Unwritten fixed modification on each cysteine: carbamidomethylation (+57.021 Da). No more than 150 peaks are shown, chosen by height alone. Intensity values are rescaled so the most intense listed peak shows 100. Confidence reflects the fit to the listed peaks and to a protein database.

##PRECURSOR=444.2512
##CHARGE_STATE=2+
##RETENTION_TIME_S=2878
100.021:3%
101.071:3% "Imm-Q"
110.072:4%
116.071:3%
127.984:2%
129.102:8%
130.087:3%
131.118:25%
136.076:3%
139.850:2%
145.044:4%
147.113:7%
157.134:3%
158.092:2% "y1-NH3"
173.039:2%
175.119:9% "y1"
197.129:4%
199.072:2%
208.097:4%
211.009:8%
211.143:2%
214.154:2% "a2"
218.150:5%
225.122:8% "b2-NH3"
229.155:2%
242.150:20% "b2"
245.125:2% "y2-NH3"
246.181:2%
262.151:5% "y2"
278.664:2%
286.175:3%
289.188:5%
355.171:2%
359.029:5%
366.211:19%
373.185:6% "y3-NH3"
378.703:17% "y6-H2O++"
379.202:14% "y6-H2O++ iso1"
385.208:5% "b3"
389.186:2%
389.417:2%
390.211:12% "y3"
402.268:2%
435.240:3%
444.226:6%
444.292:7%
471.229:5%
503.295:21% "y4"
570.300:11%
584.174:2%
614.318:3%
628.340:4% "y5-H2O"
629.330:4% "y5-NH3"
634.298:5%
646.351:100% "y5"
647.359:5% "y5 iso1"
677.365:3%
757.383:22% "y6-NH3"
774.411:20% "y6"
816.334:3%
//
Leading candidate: LQE[Methyl]IQSR (confidence 0.90)
Matched intensity: 60%; Bonds covered: 6 of 6; Measured neutral mass: 886.488 Da

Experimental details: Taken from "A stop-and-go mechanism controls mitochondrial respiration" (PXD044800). Organism(s): Saccharomyces cerevisiae. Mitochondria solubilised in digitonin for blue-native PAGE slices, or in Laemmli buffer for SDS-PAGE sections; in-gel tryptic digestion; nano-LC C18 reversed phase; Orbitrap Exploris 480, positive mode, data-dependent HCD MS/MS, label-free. Sample conditions: material: mitochondria. Digested with trypsin. Mass spectrometer used: Orbitrap Exploris 480.